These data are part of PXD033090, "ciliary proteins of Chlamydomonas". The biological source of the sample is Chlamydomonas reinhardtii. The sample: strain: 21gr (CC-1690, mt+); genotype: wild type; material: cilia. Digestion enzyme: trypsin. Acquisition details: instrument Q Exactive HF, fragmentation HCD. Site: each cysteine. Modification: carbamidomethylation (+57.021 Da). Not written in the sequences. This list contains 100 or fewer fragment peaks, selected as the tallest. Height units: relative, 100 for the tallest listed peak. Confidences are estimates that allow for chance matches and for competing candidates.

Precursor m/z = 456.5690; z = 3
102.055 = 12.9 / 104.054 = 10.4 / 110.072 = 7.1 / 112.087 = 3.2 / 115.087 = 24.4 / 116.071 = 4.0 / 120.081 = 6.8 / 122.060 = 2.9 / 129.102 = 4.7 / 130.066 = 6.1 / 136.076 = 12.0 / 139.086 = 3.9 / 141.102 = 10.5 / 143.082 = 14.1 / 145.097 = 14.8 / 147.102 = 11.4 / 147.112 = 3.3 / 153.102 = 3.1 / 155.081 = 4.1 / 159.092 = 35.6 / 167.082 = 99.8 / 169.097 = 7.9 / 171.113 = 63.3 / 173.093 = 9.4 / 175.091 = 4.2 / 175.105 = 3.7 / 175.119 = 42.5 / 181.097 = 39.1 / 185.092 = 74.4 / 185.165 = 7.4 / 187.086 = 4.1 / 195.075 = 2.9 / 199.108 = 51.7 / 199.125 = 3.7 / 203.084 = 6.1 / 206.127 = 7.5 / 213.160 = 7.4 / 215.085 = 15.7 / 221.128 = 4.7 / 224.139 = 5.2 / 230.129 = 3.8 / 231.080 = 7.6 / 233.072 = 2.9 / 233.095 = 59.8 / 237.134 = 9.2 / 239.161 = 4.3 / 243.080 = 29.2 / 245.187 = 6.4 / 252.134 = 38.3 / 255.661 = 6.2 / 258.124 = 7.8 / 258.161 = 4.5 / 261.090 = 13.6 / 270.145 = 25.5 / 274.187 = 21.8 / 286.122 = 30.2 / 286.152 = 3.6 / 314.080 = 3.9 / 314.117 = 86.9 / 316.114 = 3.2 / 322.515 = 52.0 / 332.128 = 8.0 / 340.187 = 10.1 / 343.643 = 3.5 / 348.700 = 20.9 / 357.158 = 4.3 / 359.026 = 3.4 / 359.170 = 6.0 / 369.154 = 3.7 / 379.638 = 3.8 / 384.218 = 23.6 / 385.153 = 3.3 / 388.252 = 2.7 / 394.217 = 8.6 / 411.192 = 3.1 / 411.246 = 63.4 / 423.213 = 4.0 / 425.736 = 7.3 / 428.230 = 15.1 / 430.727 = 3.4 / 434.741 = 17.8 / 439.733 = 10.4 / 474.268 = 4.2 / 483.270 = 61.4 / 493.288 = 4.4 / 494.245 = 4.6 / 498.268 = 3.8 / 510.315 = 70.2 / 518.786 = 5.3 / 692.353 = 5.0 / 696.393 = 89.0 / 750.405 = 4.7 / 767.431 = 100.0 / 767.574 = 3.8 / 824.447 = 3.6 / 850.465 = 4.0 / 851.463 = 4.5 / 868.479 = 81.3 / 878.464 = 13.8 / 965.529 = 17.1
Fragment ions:
175.119 → y1
274.187 → y2
411.246 → y3
206.127 → y3^2
510.315 → y4
255.661 → y4^2
696.393 → y5
348.700 → y5^2
767.431 → y6
384.218 → y6^2
868.479 → y7
434.741 → y7^2
965.529 → y8
483.270 → y8^2
518.786 → y9^2
261.090 → b2
332.128 → b3
394.217 → y3-17
493.288 → y4-17
340.187 → y5-17^2
750.405 → y6-17
850.465 → y7-18
425.736 → y7-18^2
474.268 → y8-18^2
243.080 → b2-18
314.117 → b3-18
385.153 → b4-18
102.055 → a1
233.095 → a2
115.087 → AA-28 internal
141.102 → AP-28 internal
143.082 → AA internal
145.097 → TA-28 internal
155.081 → TA-18 internal
169.097 → AP internal
171.113 → PT-28 internal
173.093 → TA internal
175.091 → MA-28 internal
181.097 → PT-18 internal
199.108 → PT internal
203.084 → MA internal
230.129 → AW-28 internal
237.134 → VH internal
252.134 → APT-18 internal
258.124 → AW internal
258.161 → WV-28 internal
270.145 → APT internal
286.152 → WV internal
359.170 → TAW internal
423.213 → WVH internal
692.353 → PTAWVH internal
104.054 → M immonium
110.072 → H immonium
112.087 → R-17 immonium
159.092 → W immonium
Peptide call: EMAAPTAWVHVR (prob. 99%)
Modifications: none
Calculated mass: 1366.6816 Da
Precursor mass error: +2.6 ppm
Stretches of unproven order: E1-M2